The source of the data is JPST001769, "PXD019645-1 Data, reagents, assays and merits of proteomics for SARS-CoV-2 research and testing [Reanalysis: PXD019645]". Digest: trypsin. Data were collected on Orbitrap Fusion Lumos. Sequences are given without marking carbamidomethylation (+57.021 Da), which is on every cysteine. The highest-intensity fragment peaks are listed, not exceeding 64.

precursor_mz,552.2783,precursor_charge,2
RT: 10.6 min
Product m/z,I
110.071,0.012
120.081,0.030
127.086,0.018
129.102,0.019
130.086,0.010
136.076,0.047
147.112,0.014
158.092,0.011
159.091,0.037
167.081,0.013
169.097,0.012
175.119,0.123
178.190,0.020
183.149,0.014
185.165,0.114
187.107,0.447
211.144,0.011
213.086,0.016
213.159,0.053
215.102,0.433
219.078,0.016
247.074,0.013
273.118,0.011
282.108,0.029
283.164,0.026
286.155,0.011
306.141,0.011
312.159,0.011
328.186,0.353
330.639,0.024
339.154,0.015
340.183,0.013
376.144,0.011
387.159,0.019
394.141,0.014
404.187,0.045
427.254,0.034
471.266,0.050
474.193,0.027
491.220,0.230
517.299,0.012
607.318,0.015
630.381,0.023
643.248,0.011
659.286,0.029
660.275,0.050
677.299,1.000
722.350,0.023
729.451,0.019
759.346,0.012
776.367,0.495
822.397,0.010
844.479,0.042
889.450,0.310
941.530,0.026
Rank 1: DVLVWSNDR
Match confidence: 0.99
Modifications: none; Molecular formula: C48H74N14O16; Precursor mass error: +1.2 ppm; Share of listed intensity explained: 86%; Residues whose order the peaks leave open: D1-V2, N7-D8
Marked peaks: 158.092 = y1-NH3, 159.091 = imm. W, 175.119 = y1, 185.165 = internal VL-CO, 187.107 = a2, 213.159 = internal VL, 215.102 = b2, 273.118 = y2-NH3, 286.155 = internal VW, 328.186 = b3, 330.639 = y5-NH3^2, 339.154 = y5^2, 387.159 = y3-NH3, 404.187 = y3, 427.254 = b4, 474.193 = y4-NH3, 491.220 = y4, 659.286 = y5-H2O, 660.275 = y5-NH3, 677.299 = y5, 759.346 = y6-NH3, 776.367 = y6, 889.450 = y7